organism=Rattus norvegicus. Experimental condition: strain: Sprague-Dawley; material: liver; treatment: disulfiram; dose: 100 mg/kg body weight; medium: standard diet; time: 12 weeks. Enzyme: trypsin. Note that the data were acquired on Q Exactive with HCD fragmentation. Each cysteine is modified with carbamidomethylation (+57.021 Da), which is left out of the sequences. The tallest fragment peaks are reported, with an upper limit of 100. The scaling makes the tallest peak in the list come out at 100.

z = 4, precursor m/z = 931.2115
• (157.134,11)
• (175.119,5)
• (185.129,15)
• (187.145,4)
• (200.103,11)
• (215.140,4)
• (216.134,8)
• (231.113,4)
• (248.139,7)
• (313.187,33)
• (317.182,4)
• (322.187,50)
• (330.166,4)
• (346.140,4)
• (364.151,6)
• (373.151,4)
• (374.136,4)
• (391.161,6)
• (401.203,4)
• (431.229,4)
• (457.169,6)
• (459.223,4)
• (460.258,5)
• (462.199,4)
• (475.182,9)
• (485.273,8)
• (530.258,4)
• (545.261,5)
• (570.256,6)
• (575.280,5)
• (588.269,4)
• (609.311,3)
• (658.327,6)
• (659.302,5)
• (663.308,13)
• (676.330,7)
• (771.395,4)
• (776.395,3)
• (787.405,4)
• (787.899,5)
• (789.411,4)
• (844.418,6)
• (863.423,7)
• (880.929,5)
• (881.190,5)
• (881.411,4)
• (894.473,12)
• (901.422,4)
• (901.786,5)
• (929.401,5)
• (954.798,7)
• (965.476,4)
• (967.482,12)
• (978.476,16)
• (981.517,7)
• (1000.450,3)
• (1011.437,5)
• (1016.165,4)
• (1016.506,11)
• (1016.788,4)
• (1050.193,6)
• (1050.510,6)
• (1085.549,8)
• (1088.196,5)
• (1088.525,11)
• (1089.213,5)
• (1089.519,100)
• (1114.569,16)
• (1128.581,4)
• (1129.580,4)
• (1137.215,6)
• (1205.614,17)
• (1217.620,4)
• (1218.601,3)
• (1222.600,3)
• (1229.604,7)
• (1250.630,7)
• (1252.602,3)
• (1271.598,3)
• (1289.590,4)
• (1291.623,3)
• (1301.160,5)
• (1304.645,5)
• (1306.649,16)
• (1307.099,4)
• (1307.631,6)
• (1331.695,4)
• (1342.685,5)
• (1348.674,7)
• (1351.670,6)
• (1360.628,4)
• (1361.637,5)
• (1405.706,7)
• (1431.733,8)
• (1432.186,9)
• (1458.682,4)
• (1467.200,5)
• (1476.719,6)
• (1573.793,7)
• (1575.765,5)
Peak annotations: y1 175.119, y2 322.187, y5 663.308, y6 776.395, y7 863.423, y9 1089.519, y9 2+ 545.261, y10 1217.620, y10 2+ 609.311, y11 1304.645, y12 1405.706, y13 1476.719, y14 1573.793, y14 2+ 787.405, y15 2+ 844.418, y17 2+ 967.482, y19 2+ 1085.549, y23 2+ 1250.630, y24 2+ 1301.160, y25 2+ 1351.670, y26 3+ 954.798, y27 2+ 1467.200, y27 3+ 978.476, y28 3+ 1016.165, y30 3+ 1088.196, y31 3+ 1137.215, b2 185.129, b3 313.187, b4 460.258, b5 575.280, b6 676.330, b7 789.411, y25-H2O 2+ 1342.685, y27-NH3 2+ 1458.682, b6-H2O 658.327, b6-NH3 659.302, b7-H2O 771.395, a2 157.134, int. TL-CO 187.145, int. AQ 200.103, int. TL 215.140, int. SK 216.134, int. TSK 317.182, int. DTL 330.166, int. FDT-H2O 346.140, int. FDT 364.151, int. QFD 391.161, int. DTLA 401.203, int. AQFD 462.199, int. PATSK 485.273, y28 3+ iso1 1016.506, y30 3+ iso1 1088.525
Shortlist:
  LAQFDTLACTTGSSVHVFVNPATSKPESLPEDFR (almost certain)
Elemental formula: C164H253N43O54S; Calculated monoisotopic mass: 3720.8094 Da; Bonds covered: 24 of 33; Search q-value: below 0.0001; From protein: Thioesterase superfamily member 7 (Them7, A0A0G2JYZ9); Position in protein: 180-213; Species: Rattus norvegicus; Precursor neutral mass: 3720.817 Da; Order not fixed by the main ion series: L1-A2, G12-V15, H16-V17, F18-V19, P26-E27, P30-D32